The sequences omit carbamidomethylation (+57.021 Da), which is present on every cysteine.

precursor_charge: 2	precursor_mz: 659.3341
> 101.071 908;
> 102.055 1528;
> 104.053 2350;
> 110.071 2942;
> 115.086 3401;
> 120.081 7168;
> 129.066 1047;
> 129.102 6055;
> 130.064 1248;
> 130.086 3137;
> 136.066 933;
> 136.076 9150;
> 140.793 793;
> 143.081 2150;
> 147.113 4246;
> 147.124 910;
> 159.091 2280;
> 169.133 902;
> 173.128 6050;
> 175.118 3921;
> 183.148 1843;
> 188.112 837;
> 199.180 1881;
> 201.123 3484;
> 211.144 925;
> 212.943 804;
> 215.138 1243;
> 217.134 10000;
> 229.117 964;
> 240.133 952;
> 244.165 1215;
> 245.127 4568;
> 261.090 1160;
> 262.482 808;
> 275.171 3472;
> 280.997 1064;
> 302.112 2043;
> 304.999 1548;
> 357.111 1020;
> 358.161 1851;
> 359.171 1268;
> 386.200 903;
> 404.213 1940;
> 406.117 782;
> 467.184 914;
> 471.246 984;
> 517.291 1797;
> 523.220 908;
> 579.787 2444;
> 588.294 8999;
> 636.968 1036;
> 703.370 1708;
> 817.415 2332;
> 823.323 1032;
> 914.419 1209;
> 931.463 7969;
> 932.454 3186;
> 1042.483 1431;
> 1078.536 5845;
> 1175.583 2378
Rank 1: AAPFNNWLEGAK (confidence 99%)
Calculated monoisotopic mass: 1316.6513 Da
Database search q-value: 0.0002
Precursor neutral mass: 1316.654 Da
Fragment annotation:
| m/z | ion |
|---|---|
| 217.134 | internal-PF-CO |
| 588.294 | y10++ |
| 931.463 | y8 |
| 120.081 | imm. F |
| 129.102 | y1-H2O |
| 1078.536 | y9 |
| 245.127 | internal-PF |
| 147.113 | y1 |
| 201.123 | y2-NH3 |
| 275.171 | y3 |
| 115.086 | a2 |
| 130.086 | y1-NH3 |
| 579.787 | y10-NH3++ |
| 1175.583 | y10 |
| 817.415 | y7 |
| 159.091 | imm. W |
| 143.081 | b2 |
| 404.213 | y4 |
| 517.291 | y5 |
| 703.370 | y6 |
| 102.055 | imm. E |
| 359.171 | internal-PFN |
| 914.419 | y8-NH3 |
| 129.066 | internal-GA |
| 240.133 | b3 |
| 101.071 | internal-GA-CO |
| 386.200 | y4-H2O |

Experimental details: Cleaved with trypsin. Tandem mass spectra were obtained on Q Exactive HF-X by means of HCD fragmentation.